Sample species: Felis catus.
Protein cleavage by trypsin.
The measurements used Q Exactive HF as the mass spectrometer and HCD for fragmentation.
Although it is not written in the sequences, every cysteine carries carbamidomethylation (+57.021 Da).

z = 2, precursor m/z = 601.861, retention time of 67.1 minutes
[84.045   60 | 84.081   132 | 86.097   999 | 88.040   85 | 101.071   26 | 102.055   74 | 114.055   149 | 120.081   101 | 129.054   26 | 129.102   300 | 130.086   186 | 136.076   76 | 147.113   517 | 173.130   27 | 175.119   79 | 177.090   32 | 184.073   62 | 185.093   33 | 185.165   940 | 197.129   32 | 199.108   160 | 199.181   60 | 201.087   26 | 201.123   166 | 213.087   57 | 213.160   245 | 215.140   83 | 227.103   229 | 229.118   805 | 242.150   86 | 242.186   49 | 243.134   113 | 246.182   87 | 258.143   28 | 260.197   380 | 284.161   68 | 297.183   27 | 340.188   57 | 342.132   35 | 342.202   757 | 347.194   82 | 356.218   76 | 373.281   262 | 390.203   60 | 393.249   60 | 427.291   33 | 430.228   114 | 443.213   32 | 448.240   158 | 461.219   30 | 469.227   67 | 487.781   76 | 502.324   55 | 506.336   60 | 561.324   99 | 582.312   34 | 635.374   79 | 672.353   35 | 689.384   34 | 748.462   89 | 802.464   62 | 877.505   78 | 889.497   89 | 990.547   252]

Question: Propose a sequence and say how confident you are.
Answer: VITSLQLTAEK [high]

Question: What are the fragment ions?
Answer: 84.05 [imm. E-H2O], 84.08 [imm. K-NH3], 86.10 [imm. L/I], 101.07 [imm. Q], 102.06 [imm. E], 129.10 [y1-H2O+], 130.09 [y1-NH3+], 147.11 [y1+], 173.13 [int(SL-CO)], 185.17 [a2+], 197.13 [int(IT-H2O)], 201.09 [int(AE)], 201.12 [int(SL)], 213.16 [b2+], 215.14 [int(IT)], 242.15 [int(LQ)], 258.14 [y2-H2O+], 347.19 [y3+], 430.23 [y4-H2O+], 448.24 [y4+], 561.32 [y5+], 672.35 [y6-NH3+], 689.38 [y6+], 802.46 [y7+], 889.50 [y8+], 990.55 [y9+]

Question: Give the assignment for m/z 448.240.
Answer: The m/z 448.240 peak is y4+, meaning the last 4 residues (TAEK), charge 1+.